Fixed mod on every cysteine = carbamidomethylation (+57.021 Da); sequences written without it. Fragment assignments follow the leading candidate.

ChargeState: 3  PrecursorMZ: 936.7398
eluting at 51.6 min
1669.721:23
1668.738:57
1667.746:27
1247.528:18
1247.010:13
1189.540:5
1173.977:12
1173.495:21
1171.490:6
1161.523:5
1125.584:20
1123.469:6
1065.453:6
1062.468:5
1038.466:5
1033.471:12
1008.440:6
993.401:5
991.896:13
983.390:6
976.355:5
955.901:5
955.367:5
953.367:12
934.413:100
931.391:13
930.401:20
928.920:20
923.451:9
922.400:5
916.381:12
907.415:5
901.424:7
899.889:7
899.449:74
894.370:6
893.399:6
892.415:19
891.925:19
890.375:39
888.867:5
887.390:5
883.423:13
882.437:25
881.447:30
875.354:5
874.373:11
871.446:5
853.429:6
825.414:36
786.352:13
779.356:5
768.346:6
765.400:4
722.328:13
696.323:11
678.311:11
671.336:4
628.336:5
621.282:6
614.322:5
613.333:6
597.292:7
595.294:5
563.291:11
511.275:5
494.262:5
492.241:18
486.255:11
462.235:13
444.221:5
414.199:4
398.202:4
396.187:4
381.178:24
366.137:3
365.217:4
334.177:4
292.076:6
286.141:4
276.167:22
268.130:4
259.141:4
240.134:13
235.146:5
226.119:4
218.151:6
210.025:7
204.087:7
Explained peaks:
218.151	y_2+
365.217	y_3+
613.333	y_5+
825.414	y_7+
1065.453	y_18++
1173.495	y_20++
1247.010	y_21++
893.399	y_23+++
462.235	b_4+
563.291	b_5+
678.311	b_6+
894.370	b_8+
1008.440	b_9+
991.896	b_17++
444.221	b_4-H2O+
890.375	b_15-NH3++
983.390	b_17-NH3++
930.401	prec-H2O+++
Peptide call: EGKFTDSENVCQ(deam)ERDADPDTFFAK selected as M+1
ID confidence: 0.50
Lower-ranked matches: EGKFTDSEN(deam)VCQERDADPDTFFAK selected as M+1 (confidence 0.35)
Protein match: Afamin (AFM, P43652) | Taxon: Homo sapiens

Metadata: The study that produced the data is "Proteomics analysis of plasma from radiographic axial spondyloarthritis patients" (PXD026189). Source organism: Homo sapiens. Experimental condition: material: depleted plasma; treatment: adalimumab; clinical group: axial spondyloarthritis, non-responder. The protein sample was treated with trypsin for digestion. Source instrument: Q Exactive HF.